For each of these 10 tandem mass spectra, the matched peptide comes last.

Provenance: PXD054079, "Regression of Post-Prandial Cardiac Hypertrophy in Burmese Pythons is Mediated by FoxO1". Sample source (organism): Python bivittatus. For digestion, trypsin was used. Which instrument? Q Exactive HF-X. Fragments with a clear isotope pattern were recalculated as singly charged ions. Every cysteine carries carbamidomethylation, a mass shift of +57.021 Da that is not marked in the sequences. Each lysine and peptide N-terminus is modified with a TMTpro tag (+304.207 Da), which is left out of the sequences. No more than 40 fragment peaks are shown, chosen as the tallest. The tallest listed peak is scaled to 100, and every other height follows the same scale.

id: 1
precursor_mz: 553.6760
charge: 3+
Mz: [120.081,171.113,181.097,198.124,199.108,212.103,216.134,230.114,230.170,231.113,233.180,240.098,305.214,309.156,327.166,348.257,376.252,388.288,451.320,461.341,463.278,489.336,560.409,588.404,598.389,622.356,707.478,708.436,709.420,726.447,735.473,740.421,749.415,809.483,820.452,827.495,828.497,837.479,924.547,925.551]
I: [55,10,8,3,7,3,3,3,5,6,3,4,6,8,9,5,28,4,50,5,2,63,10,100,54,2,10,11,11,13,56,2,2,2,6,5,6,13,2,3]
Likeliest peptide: ALVFPTQFK, very high
Molecular formula: C68[13C]14H129N13[15N]4O18 | Precursor mass error: +0.5 ppm | Protein's organism: Python bivittatus | Order not shown by the fragments: none
Peaks accounted for: 120.081 = imm(F) | 171.113 = int(PT-28) | 181.097 = int(PT-18) | 199.108 = int(PT) | 212.103 = int(TQ-18) | 230.114 = int(TQ) | 305.214 = intact tag | 309.156 = int(PTQ-18) | 327.166 = int(PTQ) | 348.257 = a1 | 376.252 = b1 | 451.320 = y1 | 461.341 = a2 | 489.336 = b2 | 560.409 = a3 | 588.404 = b3 | 598.389 = y2 | 707.478 = a4 | 708.436 = y3-18 | 709.420 = y3-17 | 726.447 = y3 | 735.473 = b4 | 809.483 = y4-18 | 827.495 = y4 | 924.547 = y5

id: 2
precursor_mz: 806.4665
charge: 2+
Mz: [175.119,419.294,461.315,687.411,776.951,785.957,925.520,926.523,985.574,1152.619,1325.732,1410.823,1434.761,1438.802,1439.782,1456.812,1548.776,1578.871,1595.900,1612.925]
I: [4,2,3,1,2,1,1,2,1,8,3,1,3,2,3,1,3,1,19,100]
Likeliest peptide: RPEAVQPNQLR, high
Molecular formula: C63[13C]7H119N21[15N]2O20 | Precursor mass error: +0.4 ppm | Protein's organism: Python bivittatus | Order not shown by the fragments: P2-E3, A4-Q6, P7-L10
Peaks accounted for: 175.119 = y1 | 461.315 = b1 | 687.411 = b3 | 925.520 = y8 | 985.574 = b6

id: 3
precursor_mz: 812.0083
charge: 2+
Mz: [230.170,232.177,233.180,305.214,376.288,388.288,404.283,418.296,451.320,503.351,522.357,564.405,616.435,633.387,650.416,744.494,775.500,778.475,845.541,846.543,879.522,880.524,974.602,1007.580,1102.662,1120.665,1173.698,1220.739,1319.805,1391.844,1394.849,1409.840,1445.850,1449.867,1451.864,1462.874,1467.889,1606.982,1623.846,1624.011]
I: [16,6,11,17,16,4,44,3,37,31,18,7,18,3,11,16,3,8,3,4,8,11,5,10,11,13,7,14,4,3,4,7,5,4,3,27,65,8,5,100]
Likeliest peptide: VVLQTQQAK, very high
Molecular formula: C60[13C]14H129N15[15N]4O20 | Precursor mass error: +0.5 ppm | Protein's organism: Python bivittatus | Order not shown by the fragments: none
Peaks accounted for: 305.214 = intact tag | 376.288 = a1 | 404.283 = b1 | 451.320 = y1 | 503.351 = b2 | 522.357 = y2 | 616.435 = b3 | 633.387 = y3-17 | 650.416 = y3 | 744.494 = b4 | 778.475 = y4 | 845.541 = b5 | 879.522 = y5 | 1007.580 = y6 | 1102.662 = y7-18 | 1120.665 = y7

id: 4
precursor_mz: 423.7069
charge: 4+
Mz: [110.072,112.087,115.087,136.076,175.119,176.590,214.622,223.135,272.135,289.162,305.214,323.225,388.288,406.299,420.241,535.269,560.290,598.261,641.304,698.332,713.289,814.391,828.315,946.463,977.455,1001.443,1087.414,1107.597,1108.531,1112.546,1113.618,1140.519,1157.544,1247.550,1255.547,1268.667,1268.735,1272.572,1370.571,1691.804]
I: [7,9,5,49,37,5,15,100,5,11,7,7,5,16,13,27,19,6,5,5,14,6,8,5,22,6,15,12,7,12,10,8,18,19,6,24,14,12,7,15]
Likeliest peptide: DDYYRDDNRR, very high
Molecular formula: C64[13C]7H107N21[15N]2O25 | Precursor mass error: +0.1 ppm | Protein's organism: Python bivittatus | Order not shown by the fragments: Y4-D6, N8-R9
Peaks accounted for: 112.087 = imm(R-17) | 136.076 = imm(Y) | 175.119 = y1 | 214.622 = y3-17^2+ | 223.135 = y3^2+ | 272.135 = y4-17^2+ | 305.214 = intact tag | 420.241 = b1 | 535.269 = b2 | 560.290 = y4 | 598.261 = int(DYYR) | 698.332 = b3 | 814.391 = y6-17 | 977.455 = y7-17 | 1140.519 = y8-17 | 1157.544 = y8 | 1247.550 = b7 | 1255.547 = y9-17 | 1272.572 = y9 | 1691.804 = prec

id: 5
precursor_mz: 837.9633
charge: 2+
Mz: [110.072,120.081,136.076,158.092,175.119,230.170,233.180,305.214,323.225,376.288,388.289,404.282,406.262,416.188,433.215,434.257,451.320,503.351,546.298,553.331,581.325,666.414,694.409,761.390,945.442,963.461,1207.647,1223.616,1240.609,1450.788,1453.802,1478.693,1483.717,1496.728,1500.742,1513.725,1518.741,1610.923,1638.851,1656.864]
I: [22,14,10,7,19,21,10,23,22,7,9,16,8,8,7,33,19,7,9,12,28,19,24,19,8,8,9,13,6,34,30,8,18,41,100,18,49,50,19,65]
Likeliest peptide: VVYSAFLM(+15.99)ATPR, high
Molecular formula: C71[13C]7H124N16[15N]2O20S | Precursor mass error: -0.9 ppm | Protein's organism: Python bivittatus | Order not shown by the fragments: S4-P11
Peaks accounted for: 120.081 = imm(F) | 136.076 = imm(Y) | 158.092 = y1-17 | 175.119 = y1 | 305.214 = intact tag | 376.288 = a1 | 404.282 = b1 | 503.351 = b2 | 666.414 = b3 | 1207.647 = y11-64

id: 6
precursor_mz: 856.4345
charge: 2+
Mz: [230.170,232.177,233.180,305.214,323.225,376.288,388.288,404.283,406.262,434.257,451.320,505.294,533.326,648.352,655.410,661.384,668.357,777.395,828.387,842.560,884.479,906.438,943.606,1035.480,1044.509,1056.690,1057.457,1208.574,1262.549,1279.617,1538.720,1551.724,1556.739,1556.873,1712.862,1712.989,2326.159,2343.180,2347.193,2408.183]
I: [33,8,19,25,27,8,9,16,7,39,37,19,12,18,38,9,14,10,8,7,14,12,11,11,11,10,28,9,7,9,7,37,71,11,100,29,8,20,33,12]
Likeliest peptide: EAYCGGDGFK, very high
Molecular formula: C63[13C]14H116N14[15N]4O23S | Precursor mass error: +0.7 ppm | Protein's organism: Python bivittatus | Order not shown by the fragments: G5-D7, G8-F9
Peaks accounted for: 305.214 = intact tag | 406.262 = a1 | 434.257 = b1 | 451.320 = y1 | 505.294 = b2 | 655.410 = y3 | 668.357 = b3 | 828.387 = b4 | 884.479 = y6 | 1044.509 = y7 | 1057.457 = b7

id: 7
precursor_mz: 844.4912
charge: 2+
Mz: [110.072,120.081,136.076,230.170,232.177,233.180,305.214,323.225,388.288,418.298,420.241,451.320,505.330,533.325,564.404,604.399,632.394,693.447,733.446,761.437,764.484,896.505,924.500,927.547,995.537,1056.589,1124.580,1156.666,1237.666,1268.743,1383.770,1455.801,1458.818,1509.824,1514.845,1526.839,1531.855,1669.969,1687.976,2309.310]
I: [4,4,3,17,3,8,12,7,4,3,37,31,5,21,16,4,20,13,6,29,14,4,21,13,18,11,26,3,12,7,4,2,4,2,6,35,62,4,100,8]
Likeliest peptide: DIVEYAELK, very high
Molecular formula: C65[13C]14H128N12[15N]4O23 | Precursor mass error: -0.6 ppm | Protein's organism: Python bivittatus | Order not shown by the fragments: none
Peaks accounted for: 136.076 = imm(Y) | 305.214 = intact tag | 420.241 = b1 | 451.320 = y1 | 505.330 = a2 | 533.325 = b2 | 564.404 = y2 | 604.399 = a3 | 632.394 = b3 | 693.447 = y3 | 733.446 = a4 | 761.437 = b4 | 764.484 = y4 | 896.505 = a5 | 924.500 = b5 | 927.547 = y5 | 995.537 = b6 | 1056.589 = y6 | 1124.580 = b7 | 1237.666 = b8 | 1268.743 = y8 | 1687.976 = prec

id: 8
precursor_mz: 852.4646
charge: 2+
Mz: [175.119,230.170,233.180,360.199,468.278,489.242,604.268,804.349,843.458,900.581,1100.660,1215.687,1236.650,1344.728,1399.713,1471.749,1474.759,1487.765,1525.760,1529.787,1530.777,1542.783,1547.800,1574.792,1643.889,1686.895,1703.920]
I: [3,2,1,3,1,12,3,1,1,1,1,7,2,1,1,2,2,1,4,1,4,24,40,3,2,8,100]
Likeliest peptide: YKAEDEANR, very high
Molecular formula: C61[13C]14H120N16[15N]4O24 | Precursor mass error: +0.6 ppm | Protein's organism: Python bivittatus | Order not shown by the fragments: A3-E4, A7-N8
Peaks accounted for: 175.119 = y1 | 360.199 = y3 | 468.278 = b1 | 489.242 = y4 | 604.268 = y5 | 804.349 = y7 | 843.458 = prec-18^2+ | 900.581 = b2 | 1100.660 = b4 | 1215.687 = b5 | 1236.650 = y8 | 1344.728 = b6 | 1703.920 = prec

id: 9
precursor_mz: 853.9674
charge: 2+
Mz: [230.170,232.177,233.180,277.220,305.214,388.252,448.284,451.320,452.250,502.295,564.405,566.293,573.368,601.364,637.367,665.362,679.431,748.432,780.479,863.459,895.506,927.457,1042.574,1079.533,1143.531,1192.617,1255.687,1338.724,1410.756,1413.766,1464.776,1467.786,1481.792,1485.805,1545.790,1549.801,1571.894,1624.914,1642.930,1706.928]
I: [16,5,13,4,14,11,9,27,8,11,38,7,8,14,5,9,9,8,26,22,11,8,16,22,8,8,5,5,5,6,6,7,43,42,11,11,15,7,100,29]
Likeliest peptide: M(+15.99)NVFDTDLK, very high
Molecular formula: C63[13C]14H125N13[15N]4O23S | Precursor mass error: -0.2 ppm | Protein's organism: Python bivittatus | Order not shown by the fragments: none
Peaks accounted for: 305.214 = intact tag | 451.320 = y1 | 452.250 = b1 | 502.295 = b2-64 | 564.405 = y2 | 566.293 = b2 | 601.364 = b3-64 | 637.367 = a3 | 665.362 = b3 | 679.431 = y3 | 748.432 = b4-64 | 780.479 = y4 | 863.459 = b5-64 | 895.506 = y5 | 927.457 = b5 | 1042.574 = y6 | 1079.533 = b7-64 | 1143.531 = b7 | 1192.617 = b8-64 | 1255.687 = y8 | 1706.928 = prec

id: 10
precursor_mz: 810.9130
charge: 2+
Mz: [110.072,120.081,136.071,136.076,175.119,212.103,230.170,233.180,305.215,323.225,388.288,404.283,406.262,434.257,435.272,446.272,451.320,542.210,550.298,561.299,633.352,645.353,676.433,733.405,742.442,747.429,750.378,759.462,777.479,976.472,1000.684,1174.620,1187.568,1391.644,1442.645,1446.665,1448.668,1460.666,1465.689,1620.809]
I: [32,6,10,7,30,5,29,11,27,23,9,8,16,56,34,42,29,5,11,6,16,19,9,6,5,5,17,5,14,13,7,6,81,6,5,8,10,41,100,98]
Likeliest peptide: EPNPEAEDLFR, very high
Molecular formula: C65[13C]7H110N16[15N]2O24 | Precursor mass error: -0.1 ppm | Protein's organism: Python bivittatus | Order not shown by the fragments: P2-N3, P4-E5, A6-E7, L9-F10
Peaks accounted for: 120.081 = imm(F) | 175.119 = y1 | 305.215 = intact tag | 406.262 = a1 | 434.257 = b1 | 435.272 = y3 | 542.210 = int(PEAED) | 550.298 = y4 | 645.353 = b3 | 750.378 = y6 | 976.472 = y8 | 1187.568 = y10 | 1620.809 = prec